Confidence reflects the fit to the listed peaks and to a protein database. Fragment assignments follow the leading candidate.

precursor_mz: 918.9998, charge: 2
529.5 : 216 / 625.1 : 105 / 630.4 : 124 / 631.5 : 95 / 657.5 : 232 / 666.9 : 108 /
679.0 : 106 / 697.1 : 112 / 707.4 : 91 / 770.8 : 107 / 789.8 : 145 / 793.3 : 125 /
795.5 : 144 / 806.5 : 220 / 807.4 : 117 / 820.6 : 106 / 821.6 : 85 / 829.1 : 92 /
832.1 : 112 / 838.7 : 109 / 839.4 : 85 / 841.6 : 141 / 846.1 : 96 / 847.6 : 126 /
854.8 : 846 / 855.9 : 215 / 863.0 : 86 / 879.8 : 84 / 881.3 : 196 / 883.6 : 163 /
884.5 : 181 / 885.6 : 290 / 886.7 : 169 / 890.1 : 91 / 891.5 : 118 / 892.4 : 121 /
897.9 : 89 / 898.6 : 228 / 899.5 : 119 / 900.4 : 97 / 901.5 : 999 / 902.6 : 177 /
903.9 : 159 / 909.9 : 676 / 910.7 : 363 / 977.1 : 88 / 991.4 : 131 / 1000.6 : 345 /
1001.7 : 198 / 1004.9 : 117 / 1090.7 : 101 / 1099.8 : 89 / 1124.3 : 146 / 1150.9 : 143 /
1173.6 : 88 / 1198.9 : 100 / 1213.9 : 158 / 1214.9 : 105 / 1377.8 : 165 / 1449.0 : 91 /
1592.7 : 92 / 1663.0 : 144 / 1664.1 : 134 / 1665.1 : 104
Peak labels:
* 529.5 = y4
* 657.5 = y5
* 885.6 = y7
* 1000.6 = y8
* 1099.8 = y9
* 1663.0 = b14
* 820.6 = b7-NH3
* 909.9 = precursor-H2O(2+)
* 886.7 = y7 iso1
* 1001.7 = y8 iso1
* 1664.1 = b14 iso1
Potential peptides:
1. LIYAYNVDDIQQLIR (firm)
Theoretical neutral mass: 1835.9781 Da; Mass error: +3.8 ppm; Intensity explained: 24%; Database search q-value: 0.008; Protein: Jumonji, AT rich interactive domain protein 2 (Jarid2, Q9VT00); Protein positions: 2322-2336; Protein's organism: Drosophila melanogaster

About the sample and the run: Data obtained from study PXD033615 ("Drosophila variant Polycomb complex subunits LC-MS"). Species of origin: Drosophila melanogaster. Experimental condition: material: embryo nuclear extract; time: 12 to 24 h embryos; treatment: bait Ez and Jarid2 (split-tag); genotype: split-tag transgenic line; method: split-tag affinity purification. Enzymatic digestion was performed using trypsin. Acquired with CID fragmentation. MS2 resolution: low (0.5 m/z tolerance).